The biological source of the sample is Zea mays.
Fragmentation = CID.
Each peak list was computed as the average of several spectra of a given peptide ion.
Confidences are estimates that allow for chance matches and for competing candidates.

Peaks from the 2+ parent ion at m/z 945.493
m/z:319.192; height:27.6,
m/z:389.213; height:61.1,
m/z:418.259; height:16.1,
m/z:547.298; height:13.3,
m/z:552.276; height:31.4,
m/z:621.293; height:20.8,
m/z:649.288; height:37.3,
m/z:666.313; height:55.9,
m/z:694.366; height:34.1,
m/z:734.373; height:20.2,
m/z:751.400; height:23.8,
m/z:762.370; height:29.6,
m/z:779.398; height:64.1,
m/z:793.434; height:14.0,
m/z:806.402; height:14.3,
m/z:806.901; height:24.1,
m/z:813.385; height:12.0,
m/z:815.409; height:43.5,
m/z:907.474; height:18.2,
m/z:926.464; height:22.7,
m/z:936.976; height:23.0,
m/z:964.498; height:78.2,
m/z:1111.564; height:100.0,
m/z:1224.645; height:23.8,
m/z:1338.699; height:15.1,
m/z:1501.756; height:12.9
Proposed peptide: FIQYNIFGNVFEVTAK
Assignment confidence: confident
Calculated monoisotopic mass: 1888.9723 Da
Fragment matches: 1111.564: y10; 964.498: y9; 779.398: b6; 389.213: b3; 666.313: b5; 815.409: y14 2+; 649.288: b5-NH3; 694.366: y6; 552.276: b4; 762.370: b6-NH3; 319.192: y3; 806.901: y14-NH3 2+; 1224.645: y11; 751.400: a6; 936.976: precursor-NH3 2+; 926.464: b7; 907.474: y8; 418.259: y4; 1338.699: y12; 806.402: y14-H2O 2+; 793.434: y7; 547.298: y5; 1501.756: y13